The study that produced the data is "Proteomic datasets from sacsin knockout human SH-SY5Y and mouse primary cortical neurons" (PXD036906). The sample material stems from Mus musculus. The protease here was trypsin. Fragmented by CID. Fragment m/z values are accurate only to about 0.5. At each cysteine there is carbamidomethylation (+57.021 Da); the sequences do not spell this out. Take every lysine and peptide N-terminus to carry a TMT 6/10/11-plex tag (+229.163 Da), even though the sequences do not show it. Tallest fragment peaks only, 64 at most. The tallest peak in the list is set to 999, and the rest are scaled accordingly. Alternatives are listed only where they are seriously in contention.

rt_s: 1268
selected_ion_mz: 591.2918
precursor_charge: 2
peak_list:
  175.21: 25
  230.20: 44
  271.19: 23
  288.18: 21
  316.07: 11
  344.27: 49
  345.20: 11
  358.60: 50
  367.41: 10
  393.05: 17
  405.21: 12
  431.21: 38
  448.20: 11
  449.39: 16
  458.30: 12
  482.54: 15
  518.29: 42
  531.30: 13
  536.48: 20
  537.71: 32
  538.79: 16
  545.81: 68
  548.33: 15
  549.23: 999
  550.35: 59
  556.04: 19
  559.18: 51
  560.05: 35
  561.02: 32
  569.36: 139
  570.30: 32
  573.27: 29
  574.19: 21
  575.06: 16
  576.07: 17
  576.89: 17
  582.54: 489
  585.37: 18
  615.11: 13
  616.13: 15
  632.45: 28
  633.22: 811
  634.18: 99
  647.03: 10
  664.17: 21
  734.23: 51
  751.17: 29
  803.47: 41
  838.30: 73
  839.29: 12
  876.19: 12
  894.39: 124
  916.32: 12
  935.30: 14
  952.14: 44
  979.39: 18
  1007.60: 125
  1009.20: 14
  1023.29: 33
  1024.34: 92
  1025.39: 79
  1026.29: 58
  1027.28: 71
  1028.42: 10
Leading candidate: NSSDTCLR
Probability correct: 0.99
PTMs: only the fixed ones
Monoisotopic mass: 1180.5709 Da
Precursor mass error: -1.6 ppm
Matched intensity: 67%
Bond coverage: 6 of 7
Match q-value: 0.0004
Taxon: Mus musculus
Residues the ladder does not order: T5-C6
Peak labels: 175.21 is y1; 288.18 is y2; 549.23 is y4; 664.17 is y5; 751.17 is y6; 838.30 is y7; 344.27 is b1; 518.29 is b3; 633.22 is b4; 894.39 is b6; 1007.60 is b7; 271.19 is y2-NH3; 582.54 is precursor-H2O++; 550.35 is y4 13C; 634.18 is b4 13C; 839.29 is y7 13C